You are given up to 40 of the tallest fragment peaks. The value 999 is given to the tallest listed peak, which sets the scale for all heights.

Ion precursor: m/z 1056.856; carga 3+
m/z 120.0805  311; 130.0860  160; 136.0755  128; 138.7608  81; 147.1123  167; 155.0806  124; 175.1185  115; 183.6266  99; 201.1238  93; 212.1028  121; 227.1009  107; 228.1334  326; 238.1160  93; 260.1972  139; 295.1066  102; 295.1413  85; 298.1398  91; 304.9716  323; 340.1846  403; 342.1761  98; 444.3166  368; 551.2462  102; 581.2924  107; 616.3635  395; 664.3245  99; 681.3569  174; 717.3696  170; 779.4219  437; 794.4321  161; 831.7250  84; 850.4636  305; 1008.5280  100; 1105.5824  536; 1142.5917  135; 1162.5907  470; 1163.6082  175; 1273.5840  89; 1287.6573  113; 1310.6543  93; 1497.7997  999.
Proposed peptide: INNPELLGQYMIDAGTEFGPGTAYGN[Deamidated]ALIK
Probability correct: 90%
Share of listed intensity explained: 65%; Backbone bonds with an ion: 14 of 29; Protein match: Endophilin-B1 (Sh3glb1, Q9JK48); Protein's organism: Mus musculus
What each peak is:
m/z 1105.5824: y11+
m/z 1162.5907: y12+
m/z 779.4219: y7+
m/z 340.1846: int. PEL
m/z 616.3635: y6+
m/z 444.3166: y4+
m/z 228.1334: b2+
m/z 120.0805: imm. F
m/z 850.4636: y8+
m/z 681.3569: b6+
m/z 147.1123: y1+
m/z 794.4321: b7+
m/z 130.0860: y1-NH3+
m/z 260.1972: y2+
m/z 1142.5917: b10+
m/z 136.0755: imm. Y
m/z 155.0806: int. GP
m/z 212.1028: int. NP
m/z 227.1009: int. PE
m/z 551.2462: b5-NH3+
m/z 1008.5280: y10+
m/z 664.3245: b6-NH3+
m/z 342.1761: b3+

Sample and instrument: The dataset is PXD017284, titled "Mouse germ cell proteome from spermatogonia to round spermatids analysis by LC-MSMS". The sample was taken from Mus musculus. Recorded for this sample: material: male germ cells; fraction: fraction 3. Protease used: trypsin. Fragmentation by HCD; spectra measured on Q Exactive HF.